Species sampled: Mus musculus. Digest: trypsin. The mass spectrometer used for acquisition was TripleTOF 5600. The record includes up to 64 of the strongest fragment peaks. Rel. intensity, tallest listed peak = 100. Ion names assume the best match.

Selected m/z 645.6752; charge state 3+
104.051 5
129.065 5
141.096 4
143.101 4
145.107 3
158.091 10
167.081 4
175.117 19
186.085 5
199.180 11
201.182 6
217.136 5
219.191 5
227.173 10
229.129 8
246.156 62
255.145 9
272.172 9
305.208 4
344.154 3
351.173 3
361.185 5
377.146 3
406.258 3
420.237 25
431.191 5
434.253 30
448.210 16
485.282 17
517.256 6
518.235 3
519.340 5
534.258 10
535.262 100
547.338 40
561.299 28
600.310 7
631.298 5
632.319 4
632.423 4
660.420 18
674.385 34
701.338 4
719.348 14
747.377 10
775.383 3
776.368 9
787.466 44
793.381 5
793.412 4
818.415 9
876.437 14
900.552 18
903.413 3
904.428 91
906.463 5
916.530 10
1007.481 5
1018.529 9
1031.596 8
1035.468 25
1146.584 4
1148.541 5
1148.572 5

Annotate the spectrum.
535.26  b2
904.43  b6
246.16  y2
787.47  y7
674.39  y6
561.30  y5
1035.47  b7
420.24  b1
175.12  y1
900.55  y8
448.21  y4
719.35  b4
876.44  a6
199.18  LL-CO internal
227.17  LL internal
158.09  y1-NH3
776.37  b5
1031.60  y9
229.13  y2-NH3
517.26  b2-H2O
1148.54  b8
361.19  y3
186.09  GQ internal
104.05  imm(M)
431.19  y4-NH3
701.34  b4-H2O
632.32  b3
344.15  y3-NH3

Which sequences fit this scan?
[+304.2054]-DDPSGQMLLLLSDAR
Posterior probability: 99%
Likely interfering peptide: [+304.2054]-ELLQQISAFDNVPR, 3+, precursor 645.35. Ions: y2 272.17, y4 485.28, b2 547.34, y5 600.31, b3 660.42, y6 747.38, y7 818.42, y9 1018.53, y10 1146.58